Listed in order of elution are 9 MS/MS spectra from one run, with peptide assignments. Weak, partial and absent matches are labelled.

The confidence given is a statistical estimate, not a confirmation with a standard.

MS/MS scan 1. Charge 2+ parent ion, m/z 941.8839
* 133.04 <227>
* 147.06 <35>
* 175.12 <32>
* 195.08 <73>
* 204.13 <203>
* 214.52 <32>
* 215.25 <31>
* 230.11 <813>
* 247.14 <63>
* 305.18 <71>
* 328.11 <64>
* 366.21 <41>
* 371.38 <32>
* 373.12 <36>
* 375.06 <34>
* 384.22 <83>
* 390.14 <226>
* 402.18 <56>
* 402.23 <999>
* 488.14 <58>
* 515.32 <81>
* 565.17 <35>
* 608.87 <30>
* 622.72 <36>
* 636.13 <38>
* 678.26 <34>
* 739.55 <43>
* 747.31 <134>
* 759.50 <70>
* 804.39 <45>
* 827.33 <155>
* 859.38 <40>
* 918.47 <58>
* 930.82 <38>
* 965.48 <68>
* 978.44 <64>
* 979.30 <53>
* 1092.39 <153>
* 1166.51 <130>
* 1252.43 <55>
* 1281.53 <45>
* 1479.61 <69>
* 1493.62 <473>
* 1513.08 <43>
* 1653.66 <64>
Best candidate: TQC(cam)PDDSTC(pam)C(cam)ELPTGK
Chance of being right: 0.90
Modifications: carbamidomethylation on C3, propionamide on C9 and carbamidomethylation on C10
Elemental formula: C73H119N21O31S3
Precursor mass error: -0.6 ppm
From protein: Progranulin (Grn, P28798)
Organism: Mus musculus
Precursor neutral mass: 1881.753 Da
Marked peaks:
- 204.13: y(2) +GK
- 305.18: y(3) +T
- 402.23: y(4) +P
- 515.32: y(5) +L
- 804.39: y(7) +C(cam)E
- 978.44: y(8) +C(pam)
- 1166.51: y(10) +ST
- 1281.53: y(11) +D
- 1493.62: y(13) +PD
- 747.31: y(13)(2+)
- 1653.66: y(14) +C(cam)
- 827.33: y(14)(2+)
- 230.11: b(2) +TQ
- 390.14: b(3) +C(cam)
- 384.22: y(4)-H2O
- 373.12: b(3)-NH3
- 328.11: PDD internal
- 488.14: C(cam)PDD internal
- 565.17: TC(pam)C(cam)E internal
- 133.04: Imm-C(cam)

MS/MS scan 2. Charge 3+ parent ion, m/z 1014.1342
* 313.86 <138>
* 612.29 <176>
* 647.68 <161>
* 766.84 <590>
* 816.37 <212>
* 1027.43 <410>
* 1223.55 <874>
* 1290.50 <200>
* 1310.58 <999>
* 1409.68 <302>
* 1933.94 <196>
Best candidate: no reliable match
Precursor neutral mass: 3039.381 Da

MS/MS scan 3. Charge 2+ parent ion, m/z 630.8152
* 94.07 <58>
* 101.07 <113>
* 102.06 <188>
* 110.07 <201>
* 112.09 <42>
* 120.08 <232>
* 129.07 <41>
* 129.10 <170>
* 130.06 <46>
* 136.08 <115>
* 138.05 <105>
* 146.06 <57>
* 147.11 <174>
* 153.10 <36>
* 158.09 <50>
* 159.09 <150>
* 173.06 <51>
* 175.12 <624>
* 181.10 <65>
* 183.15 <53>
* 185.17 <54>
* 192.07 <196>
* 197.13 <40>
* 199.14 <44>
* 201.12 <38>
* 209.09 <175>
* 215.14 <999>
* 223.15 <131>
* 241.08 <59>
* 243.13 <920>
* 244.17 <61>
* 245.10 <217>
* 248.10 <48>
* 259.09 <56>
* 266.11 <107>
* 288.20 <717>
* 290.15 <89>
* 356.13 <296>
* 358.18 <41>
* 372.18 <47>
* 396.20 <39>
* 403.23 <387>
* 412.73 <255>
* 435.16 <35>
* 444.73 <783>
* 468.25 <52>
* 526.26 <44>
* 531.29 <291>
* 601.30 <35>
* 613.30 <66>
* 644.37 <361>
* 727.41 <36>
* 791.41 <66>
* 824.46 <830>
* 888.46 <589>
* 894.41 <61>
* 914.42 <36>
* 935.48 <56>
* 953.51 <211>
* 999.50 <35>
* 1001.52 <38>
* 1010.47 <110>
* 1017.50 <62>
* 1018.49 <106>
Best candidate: LEEPM(ox)LQLDR at M+1
Chance of being right: 0.90
Modifications: oxidation on M5
Elemental formula: C53H90N14O19S
From protein: Semaphorin-3B (Sema3b, M9MMK0)
Organism: Mus musculus
Precursor neutral mass: 1259.616 Da (M+1 peak)
Marked peaks:
- 175.12: y(1) +R
- 290.15: y(2) +D
- 403.23: y(3) +L
- 531.29: y(4) +Q
- 644.37: y(5) +L
- 791.41: y(6) +M(ox)
- 396.20: y(6)(2+)
- 888.46: y(7) +P
- 444.73: y(7)(2+)
- 1017.50: y(8) +E
- 243.13: b(2) +LE
- 372.18: b(3) +E
- 158.09: y(1)-NH3
- 727.41: y(6)-CH4SO
- 824.46: y(7)-CH4SO
- 412.73: y(7)-CH4SO(2+)
- 953.51: y(8)-CH4SO
- 999.50: y(8)-H2O
- 215.14: a(2)
- 241.08: EE-H2O internal
- 245.10: PM(ox) internal
- 259.09: EE internal
- 358.18: PM(ox)L internal
- 101.07: Imm-Q
- 102.06: Imm-E
- 112.09: Imm-R-NH3

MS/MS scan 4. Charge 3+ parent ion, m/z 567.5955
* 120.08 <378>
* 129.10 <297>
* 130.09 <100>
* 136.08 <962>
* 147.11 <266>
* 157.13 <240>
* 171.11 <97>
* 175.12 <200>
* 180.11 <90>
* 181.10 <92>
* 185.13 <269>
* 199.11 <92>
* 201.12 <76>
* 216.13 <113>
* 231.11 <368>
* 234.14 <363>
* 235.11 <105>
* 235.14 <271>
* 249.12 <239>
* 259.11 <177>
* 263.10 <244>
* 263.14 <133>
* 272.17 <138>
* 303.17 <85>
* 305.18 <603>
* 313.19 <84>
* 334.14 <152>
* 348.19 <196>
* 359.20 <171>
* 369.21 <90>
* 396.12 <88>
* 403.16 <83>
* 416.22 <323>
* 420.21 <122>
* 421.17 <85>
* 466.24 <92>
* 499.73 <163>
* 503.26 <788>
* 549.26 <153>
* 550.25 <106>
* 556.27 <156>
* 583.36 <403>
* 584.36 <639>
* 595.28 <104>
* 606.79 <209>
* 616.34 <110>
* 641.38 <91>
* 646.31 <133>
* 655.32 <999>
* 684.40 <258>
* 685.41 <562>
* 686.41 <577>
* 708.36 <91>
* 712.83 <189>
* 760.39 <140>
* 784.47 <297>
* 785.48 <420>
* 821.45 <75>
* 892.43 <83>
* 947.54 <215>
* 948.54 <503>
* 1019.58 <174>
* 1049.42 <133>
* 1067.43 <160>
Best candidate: EFDPTITDGSLSGPSR + a sodium ion in place of a proton (+21.982 Da) (site open)
Chance of being right: 0.90
From protein: Caldesmon 1 (Cald1, E9QA15)
Organism: Mus musculus
Precursor neutral mass: 1699.765 Da
Marked peaks:
- 175.12: y(1) +R
- 359.20: y(3) +PS
- 180.11: y(3)(2+)
- 416.22: y(4) +G
- 503.26: y(5) +S
- 616.34: y(6) +L
- 760.39: y(8) +GS
- 499.73: y(10)(2+) +TD(na)
- 556.27: y(11)(2+) +I
- 606.79: y(12)(2+) +T
- 655.32: y(13)(2+) +P
- 712.83: y(14)(2+) +D
- 646.31: y(13)-H2O(2+)
- 259.11: b(2)-H2O
- 1067.43: b(10)-H2O
- 249.12: a(2)
- 550.25: PTITD(na) internal
- 120.08: Imm-F

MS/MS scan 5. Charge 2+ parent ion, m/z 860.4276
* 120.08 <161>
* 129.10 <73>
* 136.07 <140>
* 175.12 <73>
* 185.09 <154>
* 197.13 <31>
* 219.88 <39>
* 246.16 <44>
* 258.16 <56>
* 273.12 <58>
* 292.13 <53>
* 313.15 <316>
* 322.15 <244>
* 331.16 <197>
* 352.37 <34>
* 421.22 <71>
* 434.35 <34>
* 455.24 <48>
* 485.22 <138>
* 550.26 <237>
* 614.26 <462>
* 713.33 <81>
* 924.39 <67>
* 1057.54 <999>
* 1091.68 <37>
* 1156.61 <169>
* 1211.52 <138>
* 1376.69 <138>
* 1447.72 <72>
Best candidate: SGQAGYVPC(cam)NILAE(me)AR
Chance of being right: 0.35
Precursor neutral mass: 1718.841 Da
Marked peaks:
- 175.12: y(1) +R
- 246.16: y(2) +A
- 1057.54: y(9)
- 1156.61: y(10) +V
- 1376.69: y(12) +GY
- 1447.72: y(13) +A
- 273.12: b(3) +SGQ
- 292.13: AGY internal
- 485.22: PC(cam)NI internal
- 136.07: Imm-Y

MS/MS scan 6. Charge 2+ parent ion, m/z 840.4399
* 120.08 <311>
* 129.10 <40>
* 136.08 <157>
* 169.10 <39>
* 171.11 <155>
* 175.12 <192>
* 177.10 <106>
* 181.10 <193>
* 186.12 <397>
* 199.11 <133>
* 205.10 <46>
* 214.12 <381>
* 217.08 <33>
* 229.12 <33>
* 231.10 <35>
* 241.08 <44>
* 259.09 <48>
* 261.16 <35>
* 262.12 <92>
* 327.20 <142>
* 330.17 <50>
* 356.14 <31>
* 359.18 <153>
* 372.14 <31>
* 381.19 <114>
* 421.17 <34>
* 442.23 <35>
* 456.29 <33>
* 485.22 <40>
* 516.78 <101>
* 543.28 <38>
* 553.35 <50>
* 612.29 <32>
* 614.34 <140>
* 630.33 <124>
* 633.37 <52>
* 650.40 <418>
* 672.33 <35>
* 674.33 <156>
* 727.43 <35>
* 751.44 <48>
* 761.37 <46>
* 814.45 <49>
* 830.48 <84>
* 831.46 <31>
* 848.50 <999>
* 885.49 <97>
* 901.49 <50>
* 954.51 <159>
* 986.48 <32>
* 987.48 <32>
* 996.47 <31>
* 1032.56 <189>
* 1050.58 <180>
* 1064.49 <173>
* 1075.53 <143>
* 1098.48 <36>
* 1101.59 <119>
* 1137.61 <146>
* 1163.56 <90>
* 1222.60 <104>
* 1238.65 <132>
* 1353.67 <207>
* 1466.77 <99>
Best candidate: NVLDTSW(ox)PTPPPALR
Chance of being right: 0.90
Modifications: oxidation on W7
Elemental formula: C76H118N20O23
Precursor mass error: -1.6 ppm
From protein: Unconventional myosin-Ic (Myo1c, Q9WTI7)
Organism: Mus musculus
Precursor neutral mass: 1678.865 Da
Marked peaks:
- 175.12: y(1) +R
- 456.29: y(4) +PAL
- 553.35: y(5) +P
- 650.40: y(6) +P
- 751.44: y(7) +T
- 848.50: y(8) +P
- 1050.58: y(9) +W(ox)
- 1137.61: y(10) +S
- 1238.65: y(11) +T
- 1353.67: y(12) +D
- 1466.77: y(13) +L
- 214.12: b(2) +NV
- 327.20: b(3) +L
- 442.23: b(4) +D
- 543.28: b(5) +T
- 633.37: y(6)-NH3
- 830.48: y(8)-H2O
- 831.46: y(8)-NH3
- 1032.56: y(9)-H2O
- 516.78: y(9)-H2O(2+)
- 612.29: b(6)-H2O
- 186.12: a(2)
- 169.10: PA internal
- 171.11: PT-CO internal
- 181.10: PT-H2O internal
- 199.11: PT internal
- 217.08: DT internal
- 229.12: LD internal
- 330.17: LDT internal

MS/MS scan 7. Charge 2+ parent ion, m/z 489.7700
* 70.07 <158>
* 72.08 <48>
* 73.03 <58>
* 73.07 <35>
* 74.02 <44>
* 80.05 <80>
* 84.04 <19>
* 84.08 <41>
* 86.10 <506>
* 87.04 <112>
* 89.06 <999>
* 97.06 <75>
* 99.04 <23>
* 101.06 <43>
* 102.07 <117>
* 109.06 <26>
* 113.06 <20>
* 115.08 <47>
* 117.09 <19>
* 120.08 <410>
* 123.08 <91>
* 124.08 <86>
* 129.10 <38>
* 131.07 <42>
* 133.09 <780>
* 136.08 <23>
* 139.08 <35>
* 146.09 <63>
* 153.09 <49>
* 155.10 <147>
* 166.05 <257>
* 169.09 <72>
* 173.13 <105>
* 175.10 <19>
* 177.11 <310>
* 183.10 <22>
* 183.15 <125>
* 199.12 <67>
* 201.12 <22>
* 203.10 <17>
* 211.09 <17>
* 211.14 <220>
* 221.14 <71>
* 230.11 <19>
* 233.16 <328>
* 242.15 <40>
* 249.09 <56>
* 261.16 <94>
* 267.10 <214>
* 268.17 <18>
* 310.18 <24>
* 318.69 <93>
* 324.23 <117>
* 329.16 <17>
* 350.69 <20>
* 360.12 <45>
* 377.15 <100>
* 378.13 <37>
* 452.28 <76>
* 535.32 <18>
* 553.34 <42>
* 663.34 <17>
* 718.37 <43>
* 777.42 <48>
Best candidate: LFPLIQTM(ox)
Chance of being right: 0.25
Precursor neutral mass: 977.525 Da
Marked peaks:
- 166.05: y(1) +M(ox)
- 267.10: y(2) +T
- 718.37: y(6)
- 261.16: b(2) +LF
- 203.10: y(2)-CH4SO
- 249.09: y(2)-H2O
- 377.15: y(3)-H2O
- 378.13: y(3)-NH3
- 233.16: a(2)
- 324.23: PLI internal
- 452.28: PLIQ internal
- 553.34: PLIQT internal
- 70.07: Imm-P
- 84.04: Imm-Q-NH3
- 86.10: Imm-L/I
- 120.08: Imm-F

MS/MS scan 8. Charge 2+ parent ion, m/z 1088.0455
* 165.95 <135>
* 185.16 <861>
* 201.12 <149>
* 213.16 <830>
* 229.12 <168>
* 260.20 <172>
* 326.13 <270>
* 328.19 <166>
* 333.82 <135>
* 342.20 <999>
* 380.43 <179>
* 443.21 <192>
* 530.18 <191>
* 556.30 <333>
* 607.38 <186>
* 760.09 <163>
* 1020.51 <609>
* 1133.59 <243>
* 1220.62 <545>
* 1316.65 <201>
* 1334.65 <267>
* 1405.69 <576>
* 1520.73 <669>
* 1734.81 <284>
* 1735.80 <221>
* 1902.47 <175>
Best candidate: IVEVDVDANSLN(-nh3)SNDTFVLK
Chance of being right: 0.40
Other candidates: IVEVDVDANSLNSN(-nh3)DTFVLK, 0.35
The site of the modification is ambiguous.
Precursor neutral mass: 2174.076 Da
Marked peaks under the best match:
- 260.20: y(2) +LK
- 607.38: y(5) +TFV
- 1020.51: y(9)
- 1133.59: y(10) +L
- 1220.62: y(11) +S
- 1334.65: y(12) +N
- 1405.69: y(13) +A
- 1520.73: y(14) +D
- 1734.81: y(16) +DV
- 213.16: b(2) +IV
- 342.20: b(3) +E
- 556.30: b(5) +VD
- 1316.65: y(12)-H2O
- 185.16: a(2)
- 201.12: SL internal
- 229.12: VE internal
- 328.19: VEV internal
- 443.21: VEVD internal

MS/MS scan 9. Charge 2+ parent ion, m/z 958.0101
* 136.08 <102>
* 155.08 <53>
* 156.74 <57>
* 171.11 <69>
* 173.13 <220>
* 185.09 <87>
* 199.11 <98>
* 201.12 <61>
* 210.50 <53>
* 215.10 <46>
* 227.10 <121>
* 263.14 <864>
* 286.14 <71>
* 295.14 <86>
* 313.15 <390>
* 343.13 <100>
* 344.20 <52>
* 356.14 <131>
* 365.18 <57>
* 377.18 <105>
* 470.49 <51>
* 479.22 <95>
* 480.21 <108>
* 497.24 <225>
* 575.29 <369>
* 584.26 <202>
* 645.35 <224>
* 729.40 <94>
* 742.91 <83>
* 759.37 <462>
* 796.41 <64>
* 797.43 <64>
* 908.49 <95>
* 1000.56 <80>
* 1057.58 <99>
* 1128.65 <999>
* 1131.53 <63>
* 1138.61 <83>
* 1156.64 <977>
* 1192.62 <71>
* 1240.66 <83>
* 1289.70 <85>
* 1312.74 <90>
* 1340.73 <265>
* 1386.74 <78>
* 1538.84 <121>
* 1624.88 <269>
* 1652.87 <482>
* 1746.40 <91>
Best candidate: TRNPFLTGLGVPSPTNPF
Chance of being right: 0.90
Modifications: none
Elemental formula: C88H135N23O25
Precursor mass error: +3.0 ppm
From protein: Epsin-3 (Epn3, Q91W69)
Organism: Mus musculus
Precursor neutral mass: 1914.006 Da
Marked peaks:
- 263.14: y(2) +PF
- 377.18: y(3) +N
- 575.29: y(5) +PT
- 759.37: y(7) +PS
- 729.40: b(6)
- 1000.56: b(9) +TGL
- 1057.58: b(10) +G
- 1156.64: b(11) +V
- 1340.73: b(13) +PS
- 1538.84: b(15) +PT
- 1652.87: b(16) +N
- 344.20: a(3)
- 1128.65: a(11)
- 1312.74: a(13)
- 1624.88: a(16)
- 171.11: GL internal
- 185.09: PS internal
- 199.11: PT internal
- 286.14: SPT internal
- 295.14: PTN-H2O internal
- 313.15: PTN internal
- 497.24: PSPTN internal

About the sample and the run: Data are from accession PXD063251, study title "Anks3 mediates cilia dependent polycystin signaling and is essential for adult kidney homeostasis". Sample species: Mus musculus. Proteins were proteolysed with trypsin. Acquisition was done on Q Exactive Plus.